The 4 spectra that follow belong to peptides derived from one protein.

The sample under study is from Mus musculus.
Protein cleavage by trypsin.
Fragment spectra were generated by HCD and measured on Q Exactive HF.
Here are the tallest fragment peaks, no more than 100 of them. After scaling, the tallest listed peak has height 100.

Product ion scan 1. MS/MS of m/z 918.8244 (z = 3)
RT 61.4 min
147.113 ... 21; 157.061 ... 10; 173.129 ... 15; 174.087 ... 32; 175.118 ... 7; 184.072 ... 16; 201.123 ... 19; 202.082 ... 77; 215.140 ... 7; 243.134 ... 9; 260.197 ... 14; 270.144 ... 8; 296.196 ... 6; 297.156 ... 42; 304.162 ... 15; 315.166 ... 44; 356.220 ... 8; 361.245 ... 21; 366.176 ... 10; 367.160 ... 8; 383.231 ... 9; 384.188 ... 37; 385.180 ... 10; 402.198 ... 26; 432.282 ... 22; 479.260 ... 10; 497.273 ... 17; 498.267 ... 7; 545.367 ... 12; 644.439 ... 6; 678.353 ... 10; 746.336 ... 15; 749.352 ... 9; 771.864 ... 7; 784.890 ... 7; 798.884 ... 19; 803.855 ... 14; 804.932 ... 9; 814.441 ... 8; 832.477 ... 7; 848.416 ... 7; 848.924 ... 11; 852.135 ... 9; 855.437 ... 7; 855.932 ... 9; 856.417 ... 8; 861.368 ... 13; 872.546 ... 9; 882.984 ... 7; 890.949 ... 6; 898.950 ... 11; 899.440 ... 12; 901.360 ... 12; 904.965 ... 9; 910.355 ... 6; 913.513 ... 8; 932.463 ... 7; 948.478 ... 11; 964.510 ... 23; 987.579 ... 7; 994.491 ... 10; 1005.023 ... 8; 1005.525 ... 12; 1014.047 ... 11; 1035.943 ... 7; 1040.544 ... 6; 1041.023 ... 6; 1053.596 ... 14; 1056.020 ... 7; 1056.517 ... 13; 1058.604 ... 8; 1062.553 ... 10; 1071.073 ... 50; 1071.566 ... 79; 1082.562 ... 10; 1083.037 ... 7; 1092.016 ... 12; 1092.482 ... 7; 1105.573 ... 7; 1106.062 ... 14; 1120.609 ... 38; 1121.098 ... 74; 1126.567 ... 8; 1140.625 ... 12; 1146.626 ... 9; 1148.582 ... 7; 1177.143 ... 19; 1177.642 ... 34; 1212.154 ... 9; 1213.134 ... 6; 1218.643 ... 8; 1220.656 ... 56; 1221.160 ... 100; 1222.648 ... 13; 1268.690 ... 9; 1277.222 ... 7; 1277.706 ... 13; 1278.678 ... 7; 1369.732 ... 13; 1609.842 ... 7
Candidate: NSISLVNVYRPGVHC[+57.0215]ADVEVIATLK
Confidence: 99%
Fragment annotation: 147.11: y1, 173.13: internal SI-CO, 174.09: a2, 184.07: b2-H2O, 201.12: internal SI, 202.08: b2, 215.14: internal TL, 260.20: y2, 297.16: b3-H2O, 315.17: b3, 361.25: y3, 384.19: b4-H2O, 402.20: b4, 432.28: y4, 497.27: b5-H2O, 545.37: y5, 644.44: y6, 678.35: y12++, 804.93: y15++, 848.92: b15++, 872.55: y8, 882.98: y16++, 964.51: y17++, 987.58: y9, 1005.02: y18-H2O++, 1005.53: y18-NH3++, 1014.05: y18++, 1056.02: b19++, 1056.52: b19++ iso1, 1058.60: y10, 1062.55: y19-NH3++, 1071.07: y19++, 1071.57: y19++ iso1, 1105.57: b20++, 1120.61: y20++, 1146.63: b10, 1177.14: y21++, 1177.64: y21++ iso1, 1212.15: y22-NH3++, 1218.64: y11, 1220.66: y22++, 1221.16: y22++ iso1, 1268.69: y23-NH3++

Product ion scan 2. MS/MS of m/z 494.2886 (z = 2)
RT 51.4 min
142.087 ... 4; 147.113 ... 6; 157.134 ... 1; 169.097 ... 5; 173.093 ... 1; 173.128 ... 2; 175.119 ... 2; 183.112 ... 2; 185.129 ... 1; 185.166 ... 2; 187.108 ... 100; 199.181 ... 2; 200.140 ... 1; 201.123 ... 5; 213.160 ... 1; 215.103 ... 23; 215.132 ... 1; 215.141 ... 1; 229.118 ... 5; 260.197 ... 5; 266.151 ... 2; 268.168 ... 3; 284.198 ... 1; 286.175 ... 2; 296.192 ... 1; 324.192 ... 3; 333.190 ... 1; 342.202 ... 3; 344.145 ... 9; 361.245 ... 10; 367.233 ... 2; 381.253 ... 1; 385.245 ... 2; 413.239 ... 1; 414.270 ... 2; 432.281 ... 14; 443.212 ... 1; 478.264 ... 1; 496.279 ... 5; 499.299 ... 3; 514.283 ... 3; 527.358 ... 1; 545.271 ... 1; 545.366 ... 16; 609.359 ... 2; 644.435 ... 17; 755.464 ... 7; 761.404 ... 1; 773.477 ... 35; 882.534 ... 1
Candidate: DVEVIATLK
Confidence: 99%
Fragment annotation: 147.11: y1, 157.13: internal IA-CO, 173.09: internal AT, 185.13: internal IA, 185.17: internal VI-CO, 187.11: a2, 201.12: internal VE-CO, 213.16: internal VI, 215.10: b2, 215.14: internal TL, 229.12: internal VE, 260.20: y2, 284.20: internal VIA, 286.18: internal IAT, 324.19: internal EVI-H2O, 342.20: internal EVI, 344.15: b3, 361.25: y3, 385.25: internal VIAT, 413.24: internal EVIA, 414.27: y4-H2O, 432.28: y4, 443.21: b4, 527.36: y5-H2O, 545.37: y5, 644.44: y6, 755.46: y7-H2O, 773.48: y7

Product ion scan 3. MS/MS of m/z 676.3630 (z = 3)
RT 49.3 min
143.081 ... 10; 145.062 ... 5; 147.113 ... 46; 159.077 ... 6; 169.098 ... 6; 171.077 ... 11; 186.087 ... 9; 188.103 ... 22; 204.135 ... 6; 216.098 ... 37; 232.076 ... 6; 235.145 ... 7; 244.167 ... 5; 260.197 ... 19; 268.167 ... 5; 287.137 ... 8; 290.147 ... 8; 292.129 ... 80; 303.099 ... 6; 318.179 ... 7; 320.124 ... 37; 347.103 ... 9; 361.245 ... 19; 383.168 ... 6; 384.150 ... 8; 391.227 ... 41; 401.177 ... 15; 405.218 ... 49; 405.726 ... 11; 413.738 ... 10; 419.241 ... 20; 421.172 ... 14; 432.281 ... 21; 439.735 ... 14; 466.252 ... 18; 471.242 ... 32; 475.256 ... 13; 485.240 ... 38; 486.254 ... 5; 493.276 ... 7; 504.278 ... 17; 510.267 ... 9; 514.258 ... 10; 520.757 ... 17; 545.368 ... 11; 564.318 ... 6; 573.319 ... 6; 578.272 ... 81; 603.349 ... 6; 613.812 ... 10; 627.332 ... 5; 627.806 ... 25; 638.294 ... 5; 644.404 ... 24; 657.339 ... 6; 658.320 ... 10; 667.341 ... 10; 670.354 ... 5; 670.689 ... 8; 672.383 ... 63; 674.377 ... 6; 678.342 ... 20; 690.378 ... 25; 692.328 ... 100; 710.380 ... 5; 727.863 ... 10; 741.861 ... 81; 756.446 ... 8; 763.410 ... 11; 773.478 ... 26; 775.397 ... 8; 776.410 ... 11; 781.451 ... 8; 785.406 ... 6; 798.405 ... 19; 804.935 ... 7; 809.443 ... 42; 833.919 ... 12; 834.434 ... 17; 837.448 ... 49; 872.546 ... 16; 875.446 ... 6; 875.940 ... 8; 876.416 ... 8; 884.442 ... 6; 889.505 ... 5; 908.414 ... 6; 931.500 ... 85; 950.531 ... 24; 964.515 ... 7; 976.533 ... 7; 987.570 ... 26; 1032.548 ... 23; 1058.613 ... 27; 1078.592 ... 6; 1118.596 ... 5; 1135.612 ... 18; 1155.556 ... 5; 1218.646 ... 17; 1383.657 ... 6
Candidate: VYRPGVHC[+57.0215]ADVEVIATLK
Confidence: 99%
Fragment annotation: 147.11: y1, 232.08: internal C[+57.0215]A, 235.15: a2, 260.20: y2, 347.10: internal C[+57.0215]AD, 361.25: y3, 405.22: b7++, 419.24: b3, 432.28: y4, 485.24: b8++, 520.76: b9++, 545.37: y5, 573.32: b5, 578.27: b10++, 627.81: b11++, 670.35: prec-H2O+++, 670.69: prec-NH3+++, 672.38: b6, 692.33: b12++, 741.86: b13++, 756.45: y7-NH3, 773.48: y7, 781.45: a7, 798.41: b14++, 804.94: y15++, 809.44: b7, 833.92: b15++, 872.55: y8, 875.45: b16-H2O++, 875.94: b16-NH3++, 884.44: b16++, 964.52: y17++, 987.57: y9, 1058.61: y10, 1218.65: y11, 1383.66: b12

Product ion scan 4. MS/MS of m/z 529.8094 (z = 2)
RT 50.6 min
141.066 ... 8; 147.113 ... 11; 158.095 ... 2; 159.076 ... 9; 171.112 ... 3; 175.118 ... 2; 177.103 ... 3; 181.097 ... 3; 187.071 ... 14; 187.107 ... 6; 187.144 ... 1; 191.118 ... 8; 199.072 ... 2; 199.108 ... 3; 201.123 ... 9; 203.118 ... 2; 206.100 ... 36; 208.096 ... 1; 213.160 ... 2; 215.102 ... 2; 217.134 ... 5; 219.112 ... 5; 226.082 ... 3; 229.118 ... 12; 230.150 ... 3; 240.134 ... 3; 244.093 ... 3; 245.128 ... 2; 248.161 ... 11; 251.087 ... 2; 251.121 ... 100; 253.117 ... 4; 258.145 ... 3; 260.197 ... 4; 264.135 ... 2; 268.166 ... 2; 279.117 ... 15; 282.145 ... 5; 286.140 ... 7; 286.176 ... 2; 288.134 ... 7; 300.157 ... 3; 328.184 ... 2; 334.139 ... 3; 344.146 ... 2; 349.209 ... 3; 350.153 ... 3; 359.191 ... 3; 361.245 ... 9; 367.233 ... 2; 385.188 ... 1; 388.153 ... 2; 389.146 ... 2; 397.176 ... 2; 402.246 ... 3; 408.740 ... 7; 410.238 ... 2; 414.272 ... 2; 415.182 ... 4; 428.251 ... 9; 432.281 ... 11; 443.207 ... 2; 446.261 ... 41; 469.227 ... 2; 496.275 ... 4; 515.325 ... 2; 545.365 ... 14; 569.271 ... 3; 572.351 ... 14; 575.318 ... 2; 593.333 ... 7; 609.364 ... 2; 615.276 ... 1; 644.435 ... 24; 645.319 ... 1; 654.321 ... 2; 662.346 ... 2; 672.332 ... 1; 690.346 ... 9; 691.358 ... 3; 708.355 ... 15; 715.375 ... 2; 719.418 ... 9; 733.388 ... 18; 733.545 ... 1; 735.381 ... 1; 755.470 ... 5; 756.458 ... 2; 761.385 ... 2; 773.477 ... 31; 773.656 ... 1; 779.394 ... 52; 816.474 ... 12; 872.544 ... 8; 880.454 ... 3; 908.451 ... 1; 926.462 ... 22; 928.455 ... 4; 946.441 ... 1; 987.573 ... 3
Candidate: ADVEVIATLK
Confidence: 99%
Fragment annotation: 147.11: y1, 159.08: a2, 187.07: b2, 258.15: a3, 260.20: y2, 268.17: internal IAT-H2O, 286.14: b3, 286.18: internal IAT, 344.15: internal DVE, 361.25: y3, 397.18: b4-H2O, 414.27: y4-H2O, 415.18: b4, 432.28: y4, 545.37: y5, 644.44: y6, 755.47: y7-H2O, 756.46: y7-NH3, 773.48: y7, 872.54: y8, 987.57: y9

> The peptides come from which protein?
Chemokine subfamily B Cys-X-Cys (Ppbp, Q9EQI5).

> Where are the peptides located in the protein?
NSISLVNVYRPGVHCADVEVIATLK (64-88), VYRPGVHCADVEVIATLK (71-88), ADVEVIATLK (79-88), DVEVIATLK (80-88).

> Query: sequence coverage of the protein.
In residues: 25 of 113, or 22%.